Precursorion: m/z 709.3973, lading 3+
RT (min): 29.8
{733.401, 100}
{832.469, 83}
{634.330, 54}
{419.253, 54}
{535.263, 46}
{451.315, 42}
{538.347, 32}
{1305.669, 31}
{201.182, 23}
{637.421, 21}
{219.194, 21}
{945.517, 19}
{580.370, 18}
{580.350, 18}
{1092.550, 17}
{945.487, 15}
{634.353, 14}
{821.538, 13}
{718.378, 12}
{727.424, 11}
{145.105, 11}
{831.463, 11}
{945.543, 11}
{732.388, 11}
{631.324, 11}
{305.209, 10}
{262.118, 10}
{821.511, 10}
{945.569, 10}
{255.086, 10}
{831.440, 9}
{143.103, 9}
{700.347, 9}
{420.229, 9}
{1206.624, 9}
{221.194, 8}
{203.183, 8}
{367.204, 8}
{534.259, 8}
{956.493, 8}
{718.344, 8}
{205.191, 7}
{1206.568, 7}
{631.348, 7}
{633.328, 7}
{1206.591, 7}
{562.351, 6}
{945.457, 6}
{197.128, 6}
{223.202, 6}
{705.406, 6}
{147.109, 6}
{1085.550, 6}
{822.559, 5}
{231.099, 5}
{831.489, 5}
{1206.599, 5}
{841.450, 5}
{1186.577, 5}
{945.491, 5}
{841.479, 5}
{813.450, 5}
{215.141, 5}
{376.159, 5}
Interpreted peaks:
m/z 451.315: y1
m/z 538.347: y2
m/z 637.421: y3
m/z 821.538: y5
m/z 419.253: b1
m/z 631.324: b3
m/z 945.491: b6
m/z 1092.550: b7
m/z 1206.599: b8
m/z 1305.669: b9
m/z 700.347: b4-H2O
m/z 376.159: int NFN
m/z 305.209: intact tag
Peptide matches:
* [+304.2054]-NPDSINFNVIAVSK[+304.2054] | 99%
PTMs: an iTRAQ 8-plex tag on the N-terminus and an iTRAQ 8-plex tag on K14 | Monoisotopic mass: 2125.1993 Da | Mass error: -13.7 ppm | Intensity explained: 26% | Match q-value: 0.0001 | From protein: Ubiquitin carboxyl-terminal hydrolase (Ahy_Scaffold1g107082, A0A444WUD8) | Residues: 220-233 | Residues whose order the peaks leave open: P2-D3, S4-N6, I10-A11

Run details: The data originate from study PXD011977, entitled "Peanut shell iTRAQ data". Derived from Arachis hypogaea. Proteins were subjected to digestion with trypsin. Spectra from TripleTOF 5600.